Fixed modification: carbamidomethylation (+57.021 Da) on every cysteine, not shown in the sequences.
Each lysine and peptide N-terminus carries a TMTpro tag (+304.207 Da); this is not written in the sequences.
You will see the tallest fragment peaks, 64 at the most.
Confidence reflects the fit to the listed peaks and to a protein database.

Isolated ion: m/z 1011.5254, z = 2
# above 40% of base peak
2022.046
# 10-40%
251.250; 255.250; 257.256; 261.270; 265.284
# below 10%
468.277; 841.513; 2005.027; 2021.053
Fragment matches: 468.277 = b(1); 841.513 = y(4); 2022.046 = precursor
Proposed peptides:
  YYTGNYDQYVK, 60%
  another sequence or form, 40%

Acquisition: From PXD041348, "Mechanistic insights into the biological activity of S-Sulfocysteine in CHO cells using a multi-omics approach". The sample was sourced from Cricetulus griseus. Sample conditions: run type: fraction series; strain: CHO-K1 GS; material: cells; extract: tryptic peptides, high pH reversed-phase fraction; fraction: fraction 3. Cleaved with trypsin. These spectra were measured on timsTOF Pro.